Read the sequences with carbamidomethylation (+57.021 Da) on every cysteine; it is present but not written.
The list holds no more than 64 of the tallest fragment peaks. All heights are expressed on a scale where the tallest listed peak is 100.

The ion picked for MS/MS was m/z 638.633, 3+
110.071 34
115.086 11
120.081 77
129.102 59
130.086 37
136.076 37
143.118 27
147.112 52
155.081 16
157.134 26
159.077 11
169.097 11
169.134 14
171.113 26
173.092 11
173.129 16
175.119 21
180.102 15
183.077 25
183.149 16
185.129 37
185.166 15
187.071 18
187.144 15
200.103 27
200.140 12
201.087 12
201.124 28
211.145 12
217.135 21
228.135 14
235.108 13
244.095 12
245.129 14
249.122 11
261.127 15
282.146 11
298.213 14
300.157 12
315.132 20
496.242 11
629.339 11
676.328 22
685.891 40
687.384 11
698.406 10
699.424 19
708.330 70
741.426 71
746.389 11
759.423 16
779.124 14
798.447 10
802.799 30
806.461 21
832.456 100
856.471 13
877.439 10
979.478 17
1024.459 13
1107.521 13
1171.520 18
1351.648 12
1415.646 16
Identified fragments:
m/z 147.112: y1+
m/z 496.242: y4+
m/z 746.389: y6+
m/z 877.439: y7+
m/z 1024.459: y8+
m/z 1171.520: y9+
m/z 1415.646: y11+
m/z 708.330: y11++
m/z 200.103: b2+
m/z 315.132: b3+
m/z 129.102: y1-H2O+
m/z 130.086: y1-NH3+
m/z 1351.648: y11-CH4SO+
m/z 676.328: y11-CH4SO++
m/z 183.077: b2-NH3+
m/z 300.157: int. DAL
m/z 110.071: Imm-H
m/z 120.081: Imm-F
m/z 136.076: Imm-Y
First choice: AQDALPFFM[Oxidation]MHLGYEK (prob. 80%); alternatively AQDALPFFMM[Oxidation]HLGYEK (prob. 20%)
The fragments leave the site open.

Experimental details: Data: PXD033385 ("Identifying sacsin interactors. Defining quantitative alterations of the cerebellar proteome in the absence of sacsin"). Species in the dataset: Homo sapiens and Mus musculus. Enzyme used for proteolysis: trypsin. Fragmentation = HCD.